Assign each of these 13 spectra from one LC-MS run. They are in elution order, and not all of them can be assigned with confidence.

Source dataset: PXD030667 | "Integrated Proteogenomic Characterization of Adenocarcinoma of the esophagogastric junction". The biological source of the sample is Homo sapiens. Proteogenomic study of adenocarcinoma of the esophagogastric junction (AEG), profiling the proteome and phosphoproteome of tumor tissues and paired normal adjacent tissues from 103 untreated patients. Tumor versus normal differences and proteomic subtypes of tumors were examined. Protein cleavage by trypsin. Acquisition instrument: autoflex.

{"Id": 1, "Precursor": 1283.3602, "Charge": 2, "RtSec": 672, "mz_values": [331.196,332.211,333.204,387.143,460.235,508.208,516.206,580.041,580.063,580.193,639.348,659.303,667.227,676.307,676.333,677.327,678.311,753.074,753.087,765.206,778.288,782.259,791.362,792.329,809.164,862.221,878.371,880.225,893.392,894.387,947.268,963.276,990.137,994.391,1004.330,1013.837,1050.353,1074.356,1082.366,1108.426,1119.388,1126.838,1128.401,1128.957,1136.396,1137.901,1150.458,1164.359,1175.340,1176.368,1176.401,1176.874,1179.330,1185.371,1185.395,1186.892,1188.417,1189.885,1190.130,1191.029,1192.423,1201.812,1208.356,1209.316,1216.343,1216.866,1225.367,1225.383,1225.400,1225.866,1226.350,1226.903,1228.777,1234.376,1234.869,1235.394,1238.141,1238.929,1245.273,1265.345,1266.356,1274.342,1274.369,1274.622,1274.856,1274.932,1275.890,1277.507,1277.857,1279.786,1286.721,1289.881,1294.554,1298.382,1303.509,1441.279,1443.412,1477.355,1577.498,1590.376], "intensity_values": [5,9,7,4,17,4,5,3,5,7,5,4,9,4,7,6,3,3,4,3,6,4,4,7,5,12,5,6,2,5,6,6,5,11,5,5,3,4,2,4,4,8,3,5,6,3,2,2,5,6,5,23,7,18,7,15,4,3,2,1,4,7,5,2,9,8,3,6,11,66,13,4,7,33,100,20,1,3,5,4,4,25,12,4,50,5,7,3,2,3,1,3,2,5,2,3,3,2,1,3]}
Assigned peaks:
y3 331.196
y4 460.235
b5-H3PO4 580.193
b6-H3PO4 667.227
y6 676.307
b6 765.206
b7-H3PO4 782.259
b7-H2O 862.221
y8 878.371
b7 880.225
y10 1108.426
y19-NH3^2 1126.838
precursor-H3PO4^2 1234.376
precursor-H2O^2 1274.369
precursor-NH3^2 1274.856
b13-H3PO4 1590.376
Best candidate: ES(ph)EHDSDES(ph)S(ph)DDDSDSEEPSK
Certainty: leaning, 65%
Other candidates: ESEHDS(ph)DES(ph)S(ph)DDDSDSEEPSK, doubtful, 10%; anything else, doubtful, 25%
Too few site-determining ions to place the modification firmly.
Neutral mass: 2564.706 Da

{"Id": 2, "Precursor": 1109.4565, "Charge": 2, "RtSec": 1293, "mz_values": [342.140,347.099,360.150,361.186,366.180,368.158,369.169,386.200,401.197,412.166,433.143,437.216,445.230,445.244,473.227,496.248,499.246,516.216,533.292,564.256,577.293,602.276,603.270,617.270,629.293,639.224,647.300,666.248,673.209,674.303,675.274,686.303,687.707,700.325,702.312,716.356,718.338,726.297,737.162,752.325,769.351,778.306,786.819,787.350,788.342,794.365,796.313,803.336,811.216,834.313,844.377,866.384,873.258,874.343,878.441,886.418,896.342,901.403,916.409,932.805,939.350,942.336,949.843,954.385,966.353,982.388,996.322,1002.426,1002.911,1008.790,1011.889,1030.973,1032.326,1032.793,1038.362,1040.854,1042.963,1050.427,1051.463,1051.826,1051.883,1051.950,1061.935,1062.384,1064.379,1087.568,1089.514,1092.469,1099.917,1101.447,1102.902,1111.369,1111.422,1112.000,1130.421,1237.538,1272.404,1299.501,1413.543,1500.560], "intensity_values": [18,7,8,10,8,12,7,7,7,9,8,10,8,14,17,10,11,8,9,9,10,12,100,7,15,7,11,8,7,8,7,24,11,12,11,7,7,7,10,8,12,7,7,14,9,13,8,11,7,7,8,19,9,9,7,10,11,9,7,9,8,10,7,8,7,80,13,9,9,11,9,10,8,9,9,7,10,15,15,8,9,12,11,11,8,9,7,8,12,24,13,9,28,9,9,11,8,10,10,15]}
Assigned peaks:
b4-H2O 342.140
b4 360.150
b5 473.227
y5 603.270
b7-H2O 629.293
b7 647.300
y6-H3PO4 686.303
b8-H2O 700.325
b8 718.338
b9-H2O 787.350
b9-NH3 788.342
b10-H2O 844.377
b11-H2O 901.403
y8 982.388
y21-NH3^2 1050.427
y9 1111.422
y11 1299.501
y13 1413.543
y14 1500.560
Best candidate: TNSGISSASGGSTEPTT(ph)PDSER
Certainty: fairly confident, 85%
Other candidates: anything else, doubtful, 15%
Modifications: phosphorylation on T17
Backbone bonds with an ion: 9 of 21
Source protein: Ral GTPase-activating protein subunit beta (RALGAPB, Q86X10)
Species: Homo sapiens
Neutral mass: 2216.898 Da

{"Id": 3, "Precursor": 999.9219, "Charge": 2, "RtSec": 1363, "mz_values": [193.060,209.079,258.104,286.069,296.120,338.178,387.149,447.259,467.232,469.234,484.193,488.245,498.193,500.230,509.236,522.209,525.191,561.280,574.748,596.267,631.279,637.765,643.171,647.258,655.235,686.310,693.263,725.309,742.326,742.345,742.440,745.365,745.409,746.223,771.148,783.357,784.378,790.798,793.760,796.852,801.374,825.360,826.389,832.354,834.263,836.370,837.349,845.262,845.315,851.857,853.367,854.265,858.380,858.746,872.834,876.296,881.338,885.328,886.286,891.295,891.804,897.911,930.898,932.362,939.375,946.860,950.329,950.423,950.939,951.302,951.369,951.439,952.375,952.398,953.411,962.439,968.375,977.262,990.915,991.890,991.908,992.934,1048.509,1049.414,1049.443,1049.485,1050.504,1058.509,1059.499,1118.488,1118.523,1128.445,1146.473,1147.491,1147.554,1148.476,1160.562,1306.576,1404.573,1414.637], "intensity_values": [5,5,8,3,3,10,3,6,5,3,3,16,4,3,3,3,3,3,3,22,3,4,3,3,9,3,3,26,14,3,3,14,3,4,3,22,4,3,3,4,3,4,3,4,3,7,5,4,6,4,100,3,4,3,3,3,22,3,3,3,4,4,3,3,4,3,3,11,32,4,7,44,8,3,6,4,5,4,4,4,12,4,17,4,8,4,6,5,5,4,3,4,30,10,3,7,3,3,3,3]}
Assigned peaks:
b3 338.178
internal EEQ 387.149
b4 467.232
y4 488.245
internal HLEE 509.236
b5 596.267
y11^2 637.765
y5 655.235
y6-H3PO4 686.310
b6 725.309
y7-H3PO4 783.357
b7 853.367
y7 881.338
b8 950.423
precursor-H3PO4^2 950.939
y9-H3PO4 951.439
y8 952.375
precursor-H2O^2 990.915
y10-H3PO4 1048.509
y9 1049.443
b10 1118.523
y10 1146.473
Best candidate: SHLEEEQPPAPES(ph)PESR
Certainty: confident, 98%
Modifications: phosphorylation on S13
Backbone bonds with an ion: 10 of 16
Source protein: Microtubule-associated serine/threonine-protein kinase 3 (MAST3, O60307)
Species: Homo sapiens
Neutral mass: 1997.829 Da

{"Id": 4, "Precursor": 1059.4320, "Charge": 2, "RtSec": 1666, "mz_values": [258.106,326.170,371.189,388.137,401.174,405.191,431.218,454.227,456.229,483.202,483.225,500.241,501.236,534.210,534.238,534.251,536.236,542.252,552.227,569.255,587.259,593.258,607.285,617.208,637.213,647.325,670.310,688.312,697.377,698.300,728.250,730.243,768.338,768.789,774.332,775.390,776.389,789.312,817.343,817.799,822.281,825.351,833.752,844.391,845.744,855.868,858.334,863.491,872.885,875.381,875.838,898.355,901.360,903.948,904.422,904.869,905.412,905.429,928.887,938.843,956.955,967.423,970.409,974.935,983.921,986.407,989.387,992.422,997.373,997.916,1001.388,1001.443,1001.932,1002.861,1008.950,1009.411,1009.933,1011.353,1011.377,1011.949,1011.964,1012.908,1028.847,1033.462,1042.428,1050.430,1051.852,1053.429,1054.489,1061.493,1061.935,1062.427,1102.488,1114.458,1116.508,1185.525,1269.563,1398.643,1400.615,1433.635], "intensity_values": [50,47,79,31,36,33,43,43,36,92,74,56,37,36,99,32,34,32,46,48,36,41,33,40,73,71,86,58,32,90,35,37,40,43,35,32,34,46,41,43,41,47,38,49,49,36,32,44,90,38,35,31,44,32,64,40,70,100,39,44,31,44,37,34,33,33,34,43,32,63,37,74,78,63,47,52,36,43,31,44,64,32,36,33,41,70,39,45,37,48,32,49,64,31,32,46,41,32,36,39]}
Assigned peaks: no ion series assigned
Best candidate: unidentified
Neutral mass: 2116.849 Da

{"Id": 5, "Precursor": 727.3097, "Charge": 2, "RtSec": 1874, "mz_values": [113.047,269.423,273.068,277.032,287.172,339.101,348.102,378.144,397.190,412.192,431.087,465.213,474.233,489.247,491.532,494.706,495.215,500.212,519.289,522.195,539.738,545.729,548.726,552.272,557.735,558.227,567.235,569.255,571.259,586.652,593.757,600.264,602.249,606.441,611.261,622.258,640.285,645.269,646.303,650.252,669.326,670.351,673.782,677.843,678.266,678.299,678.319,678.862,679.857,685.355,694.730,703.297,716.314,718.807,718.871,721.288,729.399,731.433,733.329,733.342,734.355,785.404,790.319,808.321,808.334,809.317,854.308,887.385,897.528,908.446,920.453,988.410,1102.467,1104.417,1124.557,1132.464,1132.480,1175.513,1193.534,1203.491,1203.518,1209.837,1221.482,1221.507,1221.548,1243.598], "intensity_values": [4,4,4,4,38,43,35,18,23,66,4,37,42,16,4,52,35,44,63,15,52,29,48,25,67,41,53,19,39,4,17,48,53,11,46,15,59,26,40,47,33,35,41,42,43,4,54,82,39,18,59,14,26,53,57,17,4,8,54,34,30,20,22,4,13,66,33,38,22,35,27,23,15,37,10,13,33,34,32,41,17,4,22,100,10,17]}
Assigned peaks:
b3 378.144
b5 522.195
b7-H3PO4 552.272
a7 622.258
y7 646.303
b7 650.252
precursor-H3PO4^2 678.319
b8 721.288
y8 733.342
b9-H2O 790.319
b9 808.321
b11-H3PO4 908.446
b11-H2O 988.410
b13-H2O 1132.464
b14-H2O 1203.491
b14 1221.507
Best candidate: LPS(ph)GSGAASPTGSAVD
Certainty: tentative, 50%
Other candidates: LPSGS(ph)GAASPTGSAVD, doubtful, 35%; anything else, doubtful, 15%
Too few site-determining ions to place the modification firmly.
Source protein: Neuroblast differentiation-associated protein AHNAK (AHNAK, Q09666)
Species: Homo sapiens
Neutral mass: 1452.605 Da

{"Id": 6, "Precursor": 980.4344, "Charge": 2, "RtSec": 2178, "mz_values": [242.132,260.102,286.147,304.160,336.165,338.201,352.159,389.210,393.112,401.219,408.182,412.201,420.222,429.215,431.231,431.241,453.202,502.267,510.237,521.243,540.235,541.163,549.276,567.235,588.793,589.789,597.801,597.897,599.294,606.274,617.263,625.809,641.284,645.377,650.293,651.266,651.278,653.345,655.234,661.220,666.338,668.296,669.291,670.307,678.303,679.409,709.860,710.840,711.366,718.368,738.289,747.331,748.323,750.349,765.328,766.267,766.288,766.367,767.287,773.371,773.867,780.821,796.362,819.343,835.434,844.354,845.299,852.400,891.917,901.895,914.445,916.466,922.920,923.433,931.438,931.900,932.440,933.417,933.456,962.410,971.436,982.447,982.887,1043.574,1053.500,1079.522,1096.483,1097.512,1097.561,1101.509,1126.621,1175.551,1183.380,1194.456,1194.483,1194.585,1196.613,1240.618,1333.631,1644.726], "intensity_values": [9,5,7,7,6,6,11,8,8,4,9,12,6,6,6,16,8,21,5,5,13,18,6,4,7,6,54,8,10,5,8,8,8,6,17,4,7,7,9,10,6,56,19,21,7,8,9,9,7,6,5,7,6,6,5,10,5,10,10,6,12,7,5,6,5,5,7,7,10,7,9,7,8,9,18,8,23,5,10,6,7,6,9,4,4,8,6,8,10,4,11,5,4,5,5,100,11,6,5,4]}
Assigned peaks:
y2-NH3 286.147
internal PQPP 420.222
internal PPSF 429.215
y3 431.241
y4 502.267
b7-H3PO4 540.235
b6 541.163
y9^2 549.276
y10-H2O^2 588.793
y10^2 597.801
b8-H3PO4 668.296
b8 766.267
y14-H3PO4^2 773.371
y16-H3PO4^2 852.400
precursor-H3PO4^2 931.438
precursor-H2O^2 971.436
y9-H2O 1079.522
b12 1194.483
y10 1194.585
Best candidate: SAGTGS(ph)PQPPSFTYAQQR
Certainty: tentative, 60%
Other candidates: S(ph)AGTGSPQPPSFTYAQQR, doubtful, 5%; anything else, doubtful, 35%
Too few site-determining ions to place the modification firmly.
Neutral mass: 1958.854 Da

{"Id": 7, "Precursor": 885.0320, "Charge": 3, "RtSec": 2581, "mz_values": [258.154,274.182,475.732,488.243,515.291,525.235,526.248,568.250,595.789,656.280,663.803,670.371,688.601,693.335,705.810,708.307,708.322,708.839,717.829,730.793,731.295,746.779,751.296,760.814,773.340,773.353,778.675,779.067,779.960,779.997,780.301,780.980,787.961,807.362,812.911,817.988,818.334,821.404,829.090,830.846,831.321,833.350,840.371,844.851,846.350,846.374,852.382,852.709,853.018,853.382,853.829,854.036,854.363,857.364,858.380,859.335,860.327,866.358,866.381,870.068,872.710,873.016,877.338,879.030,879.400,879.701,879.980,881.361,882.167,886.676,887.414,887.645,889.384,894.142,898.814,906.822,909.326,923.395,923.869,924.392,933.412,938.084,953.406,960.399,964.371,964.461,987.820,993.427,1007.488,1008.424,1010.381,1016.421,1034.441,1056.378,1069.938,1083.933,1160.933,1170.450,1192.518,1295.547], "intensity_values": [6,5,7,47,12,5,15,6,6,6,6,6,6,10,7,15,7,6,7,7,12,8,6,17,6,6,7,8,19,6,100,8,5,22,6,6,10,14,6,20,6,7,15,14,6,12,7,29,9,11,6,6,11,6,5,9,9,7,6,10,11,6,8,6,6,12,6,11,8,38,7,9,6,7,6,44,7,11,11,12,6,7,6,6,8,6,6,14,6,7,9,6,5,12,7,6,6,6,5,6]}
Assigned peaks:
y4 488.243
b13-H3PO4^2 595.789
b15^2 730.793
b15^2 iso1 731.295
y15-H2O^2 751.296
y7 807.362
b17^2 830.846
precursor-H3PO4^3 852.382
b18-H2O^2 857.364
b8-H2O 859.335
b18^2 866.358
b8 877.338
precursor-H2O^3 879.030
y19-H2O^2 923.395
b19^2 923.869
y9 993.427
b22-H3PO4^2 1034.441
Best candidate: HIGLDS(ph)SSIGSGPGDAEADDGFPESR
Certainty: tentative, 40%
Other candidates: HIGLDSSS(ph)IGSGPGDAEADDGFPESR, doubtful, 20%; HIGLDSS(ph)SIGSGPGDAEADDGFPESR, doubtful, 15%; anything else, doubtful, 25%
Too few site-determining ions to place the modification firmly.
Neutral mass: 2652.074 Da

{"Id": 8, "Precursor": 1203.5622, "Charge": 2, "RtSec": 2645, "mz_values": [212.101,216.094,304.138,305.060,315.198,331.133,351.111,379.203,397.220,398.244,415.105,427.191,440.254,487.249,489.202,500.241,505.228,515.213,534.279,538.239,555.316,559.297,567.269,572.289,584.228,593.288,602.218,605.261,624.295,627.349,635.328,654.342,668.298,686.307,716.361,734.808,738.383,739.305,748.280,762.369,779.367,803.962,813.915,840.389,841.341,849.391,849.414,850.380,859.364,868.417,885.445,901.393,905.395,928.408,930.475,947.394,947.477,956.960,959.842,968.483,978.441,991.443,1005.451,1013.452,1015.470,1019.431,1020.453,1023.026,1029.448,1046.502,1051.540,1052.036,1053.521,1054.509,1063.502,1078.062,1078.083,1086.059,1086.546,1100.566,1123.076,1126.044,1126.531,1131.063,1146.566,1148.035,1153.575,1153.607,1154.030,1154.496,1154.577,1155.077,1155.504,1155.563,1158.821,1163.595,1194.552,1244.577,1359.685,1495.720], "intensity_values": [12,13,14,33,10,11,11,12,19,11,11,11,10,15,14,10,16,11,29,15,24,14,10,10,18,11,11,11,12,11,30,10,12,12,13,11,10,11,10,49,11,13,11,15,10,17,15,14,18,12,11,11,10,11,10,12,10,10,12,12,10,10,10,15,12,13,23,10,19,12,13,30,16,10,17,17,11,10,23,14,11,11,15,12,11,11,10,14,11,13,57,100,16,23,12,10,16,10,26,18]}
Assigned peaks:
b3-H3PO4 304.138
b2 305.060
y3 397.220
y4 534.279
internal PLSSGI 555.316
b5-H2O 584.228
y6 762.369
b15^2 779.367
y7 849.414
b8 859.364
b9-H2O 928.408
y8-H2O 930.475
b19^2 1005.451
b10-H2O 1029.448
y20^2 1051.540
y20^2 iso1 1052.036
y21-H3PO4^2 1086.059
b21^2 1126.044
y21-NH3^2 1126.531
precursor-H3PO4^2 1154.577
precursor-H3PO4^2 iso1 1155.077
precursor-H2O^2 1194.552
y12 1359.685
Best candidate: HS(ph)PLSSGISTPVTNVSPMHLQH
Certainty: fairly confident, 90%
Modifications: phosphorylation on S2
Backbone bonds with an ion: 8 of 21
Source protein: KN motif and ankyrin repeat domain-containing protein 1 (KANK1, Q14678)
Species: Homo sapiens
Neutral mass: 2405.110 Da

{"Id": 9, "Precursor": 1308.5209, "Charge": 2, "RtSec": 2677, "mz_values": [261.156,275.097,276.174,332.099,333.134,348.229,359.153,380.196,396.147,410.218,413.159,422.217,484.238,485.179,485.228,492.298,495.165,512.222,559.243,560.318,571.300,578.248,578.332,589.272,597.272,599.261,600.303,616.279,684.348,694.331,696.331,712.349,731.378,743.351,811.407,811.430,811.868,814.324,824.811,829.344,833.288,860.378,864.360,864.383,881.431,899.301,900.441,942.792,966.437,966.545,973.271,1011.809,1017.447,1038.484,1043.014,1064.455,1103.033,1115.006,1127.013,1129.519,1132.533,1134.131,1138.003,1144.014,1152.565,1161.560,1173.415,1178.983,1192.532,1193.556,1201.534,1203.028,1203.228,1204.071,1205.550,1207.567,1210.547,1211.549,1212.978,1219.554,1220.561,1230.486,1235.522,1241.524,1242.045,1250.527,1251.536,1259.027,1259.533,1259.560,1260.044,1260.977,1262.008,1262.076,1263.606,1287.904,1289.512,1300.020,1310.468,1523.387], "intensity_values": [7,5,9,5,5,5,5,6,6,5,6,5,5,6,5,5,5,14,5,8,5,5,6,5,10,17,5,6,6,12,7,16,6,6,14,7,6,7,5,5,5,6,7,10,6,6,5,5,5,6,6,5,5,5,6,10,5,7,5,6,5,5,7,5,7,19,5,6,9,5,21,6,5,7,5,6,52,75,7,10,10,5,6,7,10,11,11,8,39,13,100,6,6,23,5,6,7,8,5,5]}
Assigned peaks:
b4 413.159
b5 512.222
y5-H3PO4 578.332
y4 589.272
b6 599.261
a7 684.348
b7-H2O 694.331
b7 712.349
b8 811.407
y7 864.383
b13-H3PO4 1152.565
b13 1250.527
b13 iso1 1251.536
precursor-H3PO4^2 1259.533
precursor-H3PO4^2 iso1 1260.044
precursor-NH3^2 1300.020
Best candidate: HGSMVSLVS(ph)GASGYS(ph)ATSTSS(ph)FKK
Certainty: doubtful, 25%
Other candidates: HGSMVSLVSGAS(ph)GY(ph)SATSTSS(ph)FKK, doubtful, 15%; HGSMVSLVS(ph)GASGY(ph)SATSTSS(ph)FKK, doubtful, 10%; HGSMVSLVS(ph)GASGYSAT(ph)STSS(ph)FKK, doubtful, 10%; anything else, tentative, 40%
Too few site-determining ions to place the modification firmly.
Neutral mass: 2615.027 Da

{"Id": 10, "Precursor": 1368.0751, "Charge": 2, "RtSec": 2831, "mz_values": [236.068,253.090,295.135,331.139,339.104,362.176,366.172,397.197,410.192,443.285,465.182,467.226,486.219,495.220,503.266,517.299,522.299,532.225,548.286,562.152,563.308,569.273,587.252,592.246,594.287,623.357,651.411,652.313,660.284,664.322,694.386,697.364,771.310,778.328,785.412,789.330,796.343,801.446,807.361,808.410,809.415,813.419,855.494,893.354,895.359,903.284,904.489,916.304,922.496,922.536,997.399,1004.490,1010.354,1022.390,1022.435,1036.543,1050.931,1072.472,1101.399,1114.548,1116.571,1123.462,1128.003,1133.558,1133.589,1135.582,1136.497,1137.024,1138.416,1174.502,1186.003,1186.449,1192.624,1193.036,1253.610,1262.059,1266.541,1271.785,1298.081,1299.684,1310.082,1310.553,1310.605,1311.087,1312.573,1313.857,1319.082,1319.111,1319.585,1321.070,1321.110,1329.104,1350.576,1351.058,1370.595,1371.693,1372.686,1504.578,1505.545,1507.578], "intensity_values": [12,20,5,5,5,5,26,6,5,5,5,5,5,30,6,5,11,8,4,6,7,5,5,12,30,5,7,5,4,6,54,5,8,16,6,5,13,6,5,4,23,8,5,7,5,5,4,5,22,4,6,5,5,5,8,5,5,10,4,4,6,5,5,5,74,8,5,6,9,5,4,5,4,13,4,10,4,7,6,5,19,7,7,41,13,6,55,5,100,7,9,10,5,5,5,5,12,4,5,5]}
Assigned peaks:
b2 253.090
b3 366.172
a4 467.226
b4 495.220
y4 522.299
b5 594.287
y6 694.386
b7-H3PO4 778.328
y7 809.415
b8-H3PO4 893.354
y8-H2O 904.489
y8 922.496
b9-H3PO4 1022.390
y18-H3PO4^2 1022.435
y9 1036.543
y10-NH3 1116.571
y10 1133.589
y20-H3PO4^2 1136.497
y21-H3PO4^2 1193.036
y11-NH3 1253.610
y22^2 1310.553
precursor-H3PO4^2 1319.082
precursor-H3PO4^2 iso1 1319.585
y12 1371.693
b13-H3PO4 1504.578
Best candidate: DHIEVS(ph)DDEDETHPNIDTASLFR
Certainty: leaning, 75%
Other candidates: DHIEVSDDEDET(ph)HPNIDTASLFR, doubtful, 25%
Too few site-determining ions to place the modification firmly.
Source protein: Hsp90 co-chaperone Cdc37 (CDC37, Q16543)
Species: Homo sapiens
Neutral mass: 2734.136 Da

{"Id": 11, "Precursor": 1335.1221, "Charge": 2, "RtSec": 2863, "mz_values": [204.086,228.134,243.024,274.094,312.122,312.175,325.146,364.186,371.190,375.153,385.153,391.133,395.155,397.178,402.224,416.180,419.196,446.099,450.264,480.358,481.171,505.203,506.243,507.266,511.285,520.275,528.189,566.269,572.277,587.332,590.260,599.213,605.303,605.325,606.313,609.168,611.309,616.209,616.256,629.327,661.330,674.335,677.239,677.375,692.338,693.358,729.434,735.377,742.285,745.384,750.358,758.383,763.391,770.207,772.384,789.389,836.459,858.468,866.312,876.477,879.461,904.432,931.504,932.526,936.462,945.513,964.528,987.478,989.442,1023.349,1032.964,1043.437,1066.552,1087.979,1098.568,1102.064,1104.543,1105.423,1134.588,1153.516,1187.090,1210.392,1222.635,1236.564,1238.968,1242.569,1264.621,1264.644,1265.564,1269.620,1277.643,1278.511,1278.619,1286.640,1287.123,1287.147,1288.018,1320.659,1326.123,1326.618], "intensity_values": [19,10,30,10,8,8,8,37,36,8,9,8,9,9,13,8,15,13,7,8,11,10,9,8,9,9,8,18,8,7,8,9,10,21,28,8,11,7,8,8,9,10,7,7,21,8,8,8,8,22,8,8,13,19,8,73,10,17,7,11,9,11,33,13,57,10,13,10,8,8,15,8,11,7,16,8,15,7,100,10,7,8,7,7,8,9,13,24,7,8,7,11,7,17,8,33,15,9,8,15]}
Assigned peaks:
b3 364.186
y4 371.190
y6 605.303
b5 605.325
y7-H2O 674.335
y7 692.338
b7-H2O 745.384
b7 763.391
y8 789.389
b8-H2O 858.468
b8 876.477
y9 936.462
b9-H2O 945.513
y19^2 989.442
b19^2 1032.964
y21-H2O^2 1087.979
y22-H3PO4^2 1104.543
y22^2 1153.516
y12 1264.621
precursor-H2O^2 1326.123
precursor-NH3^2 1326.618
Best candidate: TVYLQSALSSSTS(ph)AEKFPSPHPSPA
Certainty: doubtful, 35%
Other candidates: TVYLQSALS(ph)SSTSAEKFPSPHPSPA, doubtful, 20%; TVYLQSALSSS(ph)TSAEKFPSPHPSPA, doubtful, 15%; TVYLQSALSS(ph)STSAEKFPSPHPSPA, doubtful, 15%; anything else, doubtful, 15%
Too few site-determining ions to place the modification firmly.
Source protein: Etoposide-induced protein 2.4 homolog (EI24, O14681)
Species: Homo sapiens
Neutral mass: 2668.230 Da

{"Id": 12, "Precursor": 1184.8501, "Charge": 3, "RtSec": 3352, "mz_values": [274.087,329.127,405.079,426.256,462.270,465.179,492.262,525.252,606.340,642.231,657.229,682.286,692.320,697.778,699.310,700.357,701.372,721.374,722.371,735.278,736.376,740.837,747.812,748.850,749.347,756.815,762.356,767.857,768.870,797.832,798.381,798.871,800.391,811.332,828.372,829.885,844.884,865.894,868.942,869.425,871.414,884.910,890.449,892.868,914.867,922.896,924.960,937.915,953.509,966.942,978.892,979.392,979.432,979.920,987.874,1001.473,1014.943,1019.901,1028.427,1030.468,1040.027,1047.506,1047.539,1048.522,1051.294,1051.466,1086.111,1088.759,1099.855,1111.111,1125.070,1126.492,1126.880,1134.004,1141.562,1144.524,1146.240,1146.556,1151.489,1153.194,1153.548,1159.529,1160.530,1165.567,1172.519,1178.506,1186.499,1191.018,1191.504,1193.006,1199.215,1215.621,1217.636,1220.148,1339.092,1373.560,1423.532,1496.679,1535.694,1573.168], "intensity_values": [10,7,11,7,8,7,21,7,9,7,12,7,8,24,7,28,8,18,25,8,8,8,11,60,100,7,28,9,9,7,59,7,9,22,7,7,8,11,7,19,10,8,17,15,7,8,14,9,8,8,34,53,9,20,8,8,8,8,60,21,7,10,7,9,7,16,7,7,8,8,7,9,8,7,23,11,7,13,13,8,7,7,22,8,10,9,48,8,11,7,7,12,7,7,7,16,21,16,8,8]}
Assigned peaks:
b12^2 697.778
y13^2 748.850
y13^2 iso1 749.347
b6 762.356
y6 798.381
b14^2 811.332
y7 869.425
b15^2 892.868
b17^2 978.892
b17^2 iso1 979.392
b18-H3PO4^2 979.432
b18-NH3^2 1019.901
b18^2 1028.427
b20^2 1126.492
precursor-H2O^3 1178.506
b21^2 1191.018
y21-NH3^2 1193.006
y13 1496.679
b28^2 1573.168
Best candidate: LERS(ph)PVDESGDEVQYGDVPVENGMAPFFEMK at M+1
Certainty: leaning, 65%
Other candidates: LERSPVDES(ph)GDEVQYGDVPVENGMAPFFEMK at M+1, doubtful, 15%; LERS(ph)PVDESGDEVQYGDVPVEN(deam)GMAPFFEMK, doubtful, 10%
Source protein: Palladin (PALLD, Q8WX93)
Species: Homo sapiens
Neutral mass: 3551.528 Da (M+1 peak)

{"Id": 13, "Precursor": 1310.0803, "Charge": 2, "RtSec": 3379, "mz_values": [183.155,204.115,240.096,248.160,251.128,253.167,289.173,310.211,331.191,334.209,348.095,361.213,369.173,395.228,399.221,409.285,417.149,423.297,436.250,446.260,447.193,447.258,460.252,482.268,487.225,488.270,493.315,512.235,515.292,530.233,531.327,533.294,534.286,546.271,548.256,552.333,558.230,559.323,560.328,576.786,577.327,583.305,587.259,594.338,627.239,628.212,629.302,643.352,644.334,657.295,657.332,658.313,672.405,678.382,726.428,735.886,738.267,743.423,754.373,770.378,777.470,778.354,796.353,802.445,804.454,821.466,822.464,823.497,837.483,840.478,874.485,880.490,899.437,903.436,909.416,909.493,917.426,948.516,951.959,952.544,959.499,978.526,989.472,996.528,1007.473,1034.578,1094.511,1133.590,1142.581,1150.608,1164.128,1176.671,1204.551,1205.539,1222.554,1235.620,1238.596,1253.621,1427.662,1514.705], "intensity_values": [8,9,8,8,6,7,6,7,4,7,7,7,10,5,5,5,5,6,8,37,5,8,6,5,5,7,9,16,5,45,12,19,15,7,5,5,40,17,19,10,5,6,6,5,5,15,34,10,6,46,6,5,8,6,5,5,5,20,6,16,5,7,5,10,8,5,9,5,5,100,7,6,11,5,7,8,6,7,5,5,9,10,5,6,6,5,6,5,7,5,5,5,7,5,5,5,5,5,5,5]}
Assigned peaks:
y2 248.160
internal PLV 310.211
b3-H3PO4 348.095
internal PPLS 395.228
internal VLEG 399.221
internal PLVL 423.297
y4 446.260
y5-H2O 515.292
y5 533.294
b5-H3PO4 558.230
b6-H3PO4 657.295
y7 743.423
b7-H3PO4 770.378
y8-H2O 822.464
y8 840.478
b8-H3PO4 899.437
y9-H3PO4 909.493
y9-H2O 989.472
y10-H3PO4 996.528
y9 1007.473
y10 1094.511
y11-H2O 1204.551
y11-NH3 1205.539
y11 1222.554
y12-H3PO4 1253.621
b13-H3PO4 1427.662
b14-H3PO4 1514.705
Best candidate: T(ph)PS(ph)PLVLEGTIEQSS(ph)PPLSPTTK
Certainty: fairly confident, 95%
Modifications: phosphorylation on T1, phosphorylation on S3 and phosphorylation on S15
Backbone bonds with an ion: 8 of 22
Source protein: Lymphocyte-specific protein 1 (LSP1, P33241)
Species: Homo sapiens
Neutral mass: 2618.146 Da